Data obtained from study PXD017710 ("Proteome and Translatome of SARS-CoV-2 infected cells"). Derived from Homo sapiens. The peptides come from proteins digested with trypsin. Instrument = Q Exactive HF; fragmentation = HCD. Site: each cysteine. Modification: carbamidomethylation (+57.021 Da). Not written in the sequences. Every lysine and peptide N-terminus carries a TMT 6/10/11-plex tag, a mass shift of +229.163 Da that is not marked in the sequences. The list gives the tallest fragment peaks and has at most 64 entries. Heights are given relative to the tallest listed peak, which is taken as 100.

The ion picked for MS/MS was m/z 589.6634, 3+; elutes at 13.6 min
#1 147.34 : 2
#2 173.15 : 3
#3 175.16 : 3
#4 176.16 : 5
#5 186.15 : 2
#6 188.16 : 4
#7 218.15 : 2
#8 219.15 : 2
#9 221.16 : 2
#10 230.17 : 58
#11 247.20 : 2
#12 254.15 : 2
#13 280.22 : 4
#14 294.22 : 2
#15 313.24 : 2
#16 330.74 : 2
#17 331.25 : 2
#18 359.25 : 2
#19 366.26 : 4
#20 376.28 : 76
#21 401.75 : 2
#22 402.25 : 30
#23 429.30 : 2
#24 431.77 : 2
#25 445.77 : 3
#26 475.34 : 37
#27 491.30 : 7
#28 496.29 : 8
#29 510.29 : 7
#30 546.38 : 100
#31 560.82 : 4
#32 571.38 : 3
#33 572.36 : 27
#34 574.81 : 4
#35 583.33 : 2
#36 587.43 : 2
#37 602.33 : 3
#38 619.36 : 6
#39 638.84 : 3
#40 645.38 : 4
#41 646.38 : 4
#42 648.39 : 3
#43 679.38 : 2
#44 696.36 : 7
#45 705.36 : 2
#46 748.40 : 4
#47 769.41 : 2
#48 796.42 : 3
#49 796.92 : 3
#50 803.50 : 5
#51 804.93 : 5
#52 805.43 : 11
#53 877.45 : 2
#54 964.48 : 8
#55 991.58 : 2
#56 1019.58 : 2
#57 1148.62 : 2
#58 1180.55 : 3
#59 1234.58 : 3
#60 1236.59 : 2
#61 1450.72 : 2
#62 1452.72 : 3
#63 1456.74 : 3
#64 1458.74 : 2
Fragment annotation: 376.28 is y1 +K, 491.30 is y2 +D, 619.36 is y3 +Q, 748.40 is y4 +E, 877.45 is y5 +E, 964.48 is y6 +S, 1180.55 is y8 +TD, 587.43 is b1 +K, 294.22 is b1 2+, 803.50 is b3 +TD, 402.25 is b3 2+, 445.77 is b4 2+ +S, 1019.58 is b5 +E, 510.29 is b5 2+, 1148.62 is b6 +E, 574.81 is b6 2+, 638.84 is b7 2+ +Q, 696.36 is b8 2+ +D, 359.25 is y1-NH3, 602.33 is y3-NH3, 991.58 is a5, 230.17 is intact tag
Match: KTDSEEQDK (prob. 0.99)
Mass error: +1.0 ppm; Matched intensity: 46%; Backbone bonds with an ion: 7 of 8; Organism: Homo sapiens; Observed mass: 1765.968 Da; Residues the ladder does not order: T2-D3